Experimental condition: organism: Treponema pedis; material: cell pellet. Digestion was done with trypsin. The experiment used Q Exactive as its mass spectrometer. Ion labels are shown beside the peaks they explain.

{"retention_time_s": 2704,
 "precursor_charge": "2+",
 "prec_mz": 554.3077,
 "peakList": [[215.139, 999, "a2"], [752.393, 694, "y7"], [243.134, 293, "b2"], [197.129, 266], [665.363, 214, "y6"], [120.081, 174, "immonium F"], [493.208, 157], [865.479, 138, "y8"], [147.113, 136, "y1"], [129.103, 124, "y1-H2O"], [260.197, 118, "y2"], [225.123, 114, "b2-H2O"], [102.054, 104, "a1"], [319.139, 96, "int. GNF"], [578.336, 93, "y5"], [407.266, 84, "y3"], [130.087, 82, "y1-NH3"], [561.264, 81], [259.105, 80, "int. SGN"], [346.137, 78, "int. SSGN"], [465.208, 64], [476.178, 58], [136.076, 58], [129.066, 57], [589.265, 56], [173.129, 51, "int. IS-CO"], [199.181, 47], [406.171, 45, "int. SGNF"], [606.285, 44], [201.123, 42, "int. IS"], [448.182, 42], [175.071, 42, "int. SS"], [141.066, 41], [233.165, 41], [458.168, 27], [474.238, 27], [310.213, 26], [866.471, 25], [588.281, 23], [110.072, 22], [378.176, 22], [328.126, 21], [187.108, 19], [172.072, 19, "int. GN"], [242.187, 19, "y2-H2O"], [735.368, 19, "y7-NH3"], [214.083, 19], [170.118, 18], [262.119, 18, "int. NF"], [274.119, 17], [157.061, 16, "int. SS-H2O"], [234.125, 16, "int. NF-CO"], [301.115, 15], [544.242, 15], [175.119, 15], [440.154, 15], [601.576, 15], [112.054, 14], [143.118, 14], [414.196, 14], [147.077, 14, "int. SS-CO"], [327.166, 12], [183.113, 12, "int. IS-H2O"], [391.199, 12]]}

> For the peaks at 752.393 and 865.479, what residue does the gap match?
Gap of 113.086 observed, consistent with residue mass 113.084 for leucine or isoleucine (L/I).

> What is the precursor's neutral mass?
Applying (m/z − 1.00728) × 2 yields 1106.601 Da.

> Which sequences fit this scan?
ELISSGNFLK, secure, 99%

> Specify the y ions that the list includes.
y1, y2, y3, y5, y6, y7 and y8.

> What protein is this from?
2-dehydro-3-deoxy-phosphogluconate aldolase (TPE_0516, S5ZKA0, Treponema pedis), residues 186 to 195.

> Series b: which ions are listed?
b2.

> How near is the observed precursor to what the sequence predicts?
Against the calculated m/z of 554.3059, the error is +3.3 ppm.